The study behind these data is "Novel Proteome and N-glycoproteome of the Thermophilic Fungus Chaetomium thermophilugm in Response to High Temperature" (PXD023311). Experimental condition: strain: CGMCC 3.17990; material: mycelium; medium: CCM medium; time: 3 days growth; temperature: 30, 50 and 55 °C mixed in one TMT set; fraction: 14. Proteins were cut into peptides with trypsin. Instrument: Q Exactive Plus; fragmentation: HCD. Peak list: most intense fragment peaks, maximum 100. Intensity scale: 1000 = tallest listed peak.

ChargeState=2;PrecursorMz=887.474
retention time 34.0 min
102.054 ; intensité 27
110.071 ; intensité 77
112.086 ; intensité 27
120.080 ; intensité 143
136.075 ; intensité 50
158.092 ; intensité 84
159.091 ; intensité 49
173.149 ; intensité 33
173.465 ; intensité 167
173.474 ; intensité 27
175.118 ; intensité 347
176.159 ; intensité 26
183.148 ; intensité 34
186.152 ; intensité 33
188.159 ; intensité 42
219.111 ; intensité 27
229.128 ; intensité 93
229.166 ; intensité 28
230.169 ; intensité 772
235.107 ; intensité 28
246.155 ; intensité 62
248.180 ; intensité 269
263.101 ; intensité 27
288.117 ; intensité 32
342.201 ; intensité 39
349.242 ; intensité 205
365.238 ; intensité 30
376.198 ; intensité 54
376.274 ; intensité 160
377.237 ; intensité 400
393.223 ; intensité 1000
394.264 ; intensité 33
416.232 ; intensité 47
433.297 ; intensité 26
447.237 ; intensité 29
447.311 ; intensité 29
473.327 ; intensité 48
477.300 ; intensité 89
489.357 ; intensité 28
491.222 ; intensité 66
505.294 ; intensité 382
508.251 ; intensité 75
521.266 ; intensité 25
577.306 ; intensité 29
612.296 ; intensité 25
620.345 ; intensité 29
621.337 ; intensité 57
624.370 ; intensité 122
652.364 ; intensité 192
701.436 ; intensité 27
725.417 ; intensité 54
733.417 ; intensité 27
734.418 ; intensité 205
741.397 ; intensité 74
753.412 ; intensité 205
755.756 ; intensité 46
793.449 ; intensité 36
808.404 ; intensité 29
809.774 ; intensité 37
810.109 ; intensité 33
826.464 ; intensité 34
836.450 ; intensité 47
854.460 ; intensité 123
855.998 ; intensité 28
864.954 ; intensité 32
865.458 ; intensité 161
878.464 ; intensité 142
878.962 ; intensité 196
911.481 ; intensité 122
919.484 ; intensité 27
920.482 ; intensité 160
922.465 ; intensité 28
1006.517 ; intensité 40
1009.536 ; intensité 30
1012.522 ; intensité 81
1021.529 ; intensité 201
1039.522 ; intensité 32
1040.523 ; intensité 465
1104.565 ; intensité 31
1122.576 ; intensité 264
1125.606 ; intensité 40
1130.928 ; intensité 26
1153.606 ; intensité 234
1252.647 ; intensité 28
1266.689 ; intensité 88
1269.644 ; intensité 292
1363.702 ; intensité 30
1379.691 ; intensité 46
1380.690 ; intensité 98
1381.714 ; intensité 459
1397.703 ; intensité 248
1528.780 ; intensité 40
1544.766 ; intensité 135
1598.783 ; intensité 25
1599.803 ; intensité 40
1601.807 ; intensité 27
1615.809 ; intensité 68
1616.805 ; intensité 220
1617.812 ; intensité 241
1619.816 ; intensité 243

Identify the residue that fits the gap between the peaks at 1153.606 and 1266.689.
With a residue mass of 113.084, leucine or isoleucine (L/I) matches the gap of 113.083.

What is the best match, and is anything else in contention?
[+229.1629]-FQFTTGELLDFAR
Probability: 99%
Also possible: nothing close

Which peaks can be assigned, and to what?
175.118 → y1
246.155 → y2
393.223 → y3
508.251 → y4
621.337 → y5
734.418 → y6
920.482 → y8
1021.529 → y9
1122.576 → y10
1269.644 → y11
1397.703 → y12
377.237 → b1
505.294 → b2
652.364 → b3
753.412 → b4
854.460 → b5
911.481 → b6
1040.523 → b7
1153.606 → b8
1266.689 → b9
1381.714 → b10
1528.780 → b11
158.092 → y1-NH3
229.128 → y2-NH3
376.198 → y3-NH3
491.222 → y4-NH3
1104.565 → y10-H2O
1379.691 → y12-H2O
836.450 → b5-H2O
1363.702 → b10-H2O
349.242 → a1
477.300 → a2
624.370 → a3
725.417 → a4
826.464 → a5
1012.522 → a7
1125.606 → a8
878.464 → prec-H2O^2+
878.962 → prec-NH3^2+
219.111 → int(FA)
235.107 → int(DF-CO)
263.101 → int(DF)
288.117 → int(TGE)
342.201 → int(LLD)
102.054 → imm. E
112.086 → imm. R-NH3
120.080 → imm. F
230.169 → tag ion

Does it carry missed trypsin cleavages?
None present.

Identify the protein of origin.
Mediator of RNA polymerase II transcription subunit 4 (MED4, G0S7Z4, Chaetomium thermophilum), residues 102 to 114.